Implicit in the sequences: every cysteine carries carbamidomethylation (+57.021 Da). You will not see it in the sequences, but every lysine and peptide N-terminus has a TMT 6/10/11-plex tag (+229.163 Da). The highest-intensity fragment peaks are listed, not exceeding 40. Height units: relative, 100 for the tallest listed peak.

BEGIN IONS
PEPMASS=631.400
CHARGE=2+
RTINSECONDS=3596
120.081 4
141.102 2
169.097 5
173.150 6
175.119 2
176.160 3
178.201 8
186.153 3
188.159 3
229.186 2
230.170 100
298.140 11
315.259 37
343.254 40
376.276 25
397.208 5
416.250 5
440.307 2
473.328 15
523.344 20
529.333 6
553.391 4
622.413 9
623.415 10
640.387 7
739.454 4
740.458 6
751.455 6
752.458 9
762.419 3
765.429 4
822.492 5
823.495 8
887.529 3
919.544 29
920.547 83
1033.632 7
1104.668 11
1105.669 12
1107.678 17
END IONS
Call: LPAEVFK
Chance of being right: 0.99
Modifications: only the fixed ones; Monoisotopic mass: 1260.7848 Da; Matched intensity: 56%; Protein: Bifunctional polynucleotide phosphatase/kinase (Pnkp, Q9JLV6); Protein's organism: Mus musculus
Annotation: {"F immonium": 120.081, "intact tag": 230.170, "internal PAE": 298.140, "a1": 315.259, "b1": 343.254, "y1": 376.276, "internal PAEV": 397.208, "b2": 440.307, "y2": 523.344, "y3": 622.413, "b4": 640.387, "b5": 739.454, "y4": 751.455, "y5": 822.492, "y6": 919.544}

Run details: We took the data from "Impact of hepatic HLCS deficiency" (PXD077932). The biological material was derived from Mus musculus. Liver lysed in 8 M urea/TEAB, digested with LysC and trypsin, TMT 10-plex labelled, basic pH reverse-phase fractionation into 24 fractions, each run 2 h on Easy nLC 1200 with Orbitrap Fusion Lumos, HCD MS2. Sample conditions: run type: fraction series; material: liver; genotype: Hlcs floxed; time: 24 h fasted; tmt mix: eGFP-injected control and iCre-injected Hlcs liver knockout; fraction: 11. Peptides were generated by digestion with trypsin. Instrument: Orbitrap Fusion Lumos, HCD.